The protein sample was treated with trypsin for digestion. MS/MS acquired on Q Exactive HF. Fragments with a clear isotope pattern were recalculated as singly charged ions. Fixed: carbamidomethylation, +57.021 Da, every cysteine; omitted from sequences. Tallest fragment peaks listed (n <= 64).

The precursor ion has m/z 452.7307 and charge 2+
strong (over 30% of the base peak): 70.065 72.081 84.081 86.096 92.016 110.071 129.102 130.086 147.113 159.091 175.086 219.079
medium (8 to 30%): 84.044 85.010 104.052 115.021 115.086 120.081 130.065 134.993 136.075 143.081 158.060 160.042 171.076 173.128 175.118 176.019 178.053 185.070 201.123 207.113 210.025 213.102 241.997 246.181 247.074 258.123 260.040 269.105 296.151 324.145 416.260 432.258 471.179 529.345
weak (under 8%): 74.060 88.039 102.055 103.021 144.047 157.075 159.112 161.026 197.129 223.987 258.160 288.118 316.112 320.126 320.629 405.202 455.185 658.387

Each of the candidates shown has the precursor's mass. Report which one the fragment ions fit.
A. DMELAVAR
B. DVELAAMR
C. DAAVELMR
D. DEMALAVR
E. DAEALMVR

Final answer: A, DMELAVAR. b and y ions with a match: 5 for A, 1 for B, 1 for C, 2 for D and 2 for E.

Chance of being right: 98%
Ions assigned: 72.081 = imm. V; 84.044 = imm. E-18; 86.096 = imm. L/I; 88.039 = a1; 102.055 = imm. E; 104.052 = imm. M; 175.118 = y1; 219.079 = a2; 247.074 = b2; 416.260 = y4; 529.345 = y5; 658.387 = y6